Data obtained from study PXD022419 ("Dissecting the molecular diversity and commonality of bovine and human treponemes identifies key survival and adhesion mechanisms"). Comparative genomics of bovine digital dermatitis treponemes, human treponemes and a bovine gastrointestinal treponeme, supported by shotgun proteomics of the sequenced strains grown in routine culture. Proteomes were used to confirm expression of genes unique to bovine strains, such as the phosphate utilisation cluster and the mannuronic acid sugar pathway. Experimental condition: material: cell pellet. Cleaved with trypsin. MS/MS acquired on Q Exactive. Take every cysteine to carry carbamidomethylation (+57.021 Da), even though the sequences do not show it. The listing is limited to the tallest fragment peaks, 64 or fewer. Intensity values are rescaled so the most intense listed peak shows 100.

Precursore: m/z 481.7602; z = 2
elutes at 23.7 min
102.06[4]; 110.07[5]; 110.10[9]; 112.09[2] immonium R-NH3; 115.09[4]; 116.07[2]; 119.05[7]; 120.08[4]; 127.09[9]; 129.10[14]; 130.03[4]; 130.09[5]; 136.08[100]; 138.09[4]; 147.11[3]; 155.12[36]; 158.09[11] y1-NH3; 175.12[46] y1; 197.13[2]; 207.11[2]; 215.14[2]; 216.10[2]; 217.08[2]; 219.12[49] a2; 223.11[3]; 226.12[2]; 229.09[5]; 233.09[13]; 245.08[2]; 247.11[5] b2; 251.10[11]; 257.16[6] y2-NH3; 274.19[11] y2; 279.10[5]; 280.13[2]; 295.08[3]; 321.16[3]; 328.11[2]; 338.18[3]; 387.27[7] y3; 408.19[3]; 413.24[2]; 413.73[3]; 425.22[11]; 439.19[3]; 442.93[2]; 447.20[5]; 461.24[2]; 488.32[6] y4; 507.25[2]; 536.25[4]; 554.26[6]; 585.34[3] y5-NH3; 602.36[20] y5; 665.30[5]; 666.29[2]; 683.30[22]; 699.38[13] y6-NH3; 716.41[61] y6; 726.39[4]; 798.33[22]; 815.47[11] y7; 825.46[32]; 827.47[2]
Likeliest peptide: M(+15.99)VNNTLVR (0.99)
Chemical formula: C39H71N13O13S
Calculated monoisotopic mass: 961.5015 Da
Precursor mass error: +4.5 ppm
Share of listed intensity explained: 38%
Bonds covered: 7 of 7
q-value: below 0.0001
Likely co-fragmented peptide: YDEESYR (2+, m/z 481.20): b2 279.10, y2 338.18, y3 425.22, y4 554.26, y5 683.30, y6 798.33